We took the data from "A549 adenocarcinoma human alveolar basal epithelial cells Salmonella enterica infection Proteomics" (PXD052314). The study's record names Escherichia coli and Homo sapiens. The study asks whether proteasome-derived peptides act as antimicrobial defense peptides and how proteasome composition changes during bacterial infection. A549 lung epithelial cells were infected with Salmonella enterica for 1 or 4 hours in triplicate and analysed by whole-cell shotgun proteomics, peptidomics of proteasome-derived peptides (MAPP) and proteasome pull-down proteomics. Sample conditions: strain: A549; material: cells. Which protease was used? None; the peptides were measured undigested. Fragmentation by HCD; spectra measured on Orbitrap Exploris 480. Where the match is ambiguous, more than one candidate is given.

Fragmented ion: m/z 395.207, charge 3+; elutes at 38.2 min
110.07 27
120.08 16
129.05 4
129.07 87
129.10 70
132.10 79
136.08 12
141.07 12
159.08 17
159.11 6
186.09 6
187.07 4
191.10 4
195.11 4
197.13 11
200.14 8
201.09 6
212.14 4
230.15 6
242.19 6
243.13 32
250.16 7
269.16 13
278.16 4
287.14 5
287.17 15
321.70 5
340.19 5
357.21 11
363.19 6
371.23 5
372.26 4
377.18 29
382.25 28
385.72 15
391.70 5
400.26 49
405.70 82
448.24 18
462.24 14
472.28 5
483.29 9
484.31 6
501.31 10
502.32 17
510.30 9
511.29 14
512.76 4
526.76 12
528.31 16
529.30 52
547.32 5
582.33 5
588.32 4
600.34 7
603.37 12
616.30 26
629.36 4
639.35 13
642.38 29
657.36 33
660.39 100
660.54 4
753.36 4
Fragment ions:
mz,ion
132.10,y1 +L
639.35,y6
616.30,b6
753.36,b7 +H
377.18,b7++
405.70,b8++ +G
462.24,b9++ +L
526.76,b10++ +E
243.13,y2-H2O
110.07,immonium H
Proposed sequence: DRTTAAHGLEL
Certainty: near certain
Modified residues: none
Formula: C49H82N16O18
Calculated mass: 1182.5993 Da
Bond coverage: 6 of 10
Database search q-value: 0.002
From protein: Asparagine synthetase [glutamine-hydrolyzing] (ASNS, P08243)
Location: 406-416
Measured neutral mass: 1182.599 Da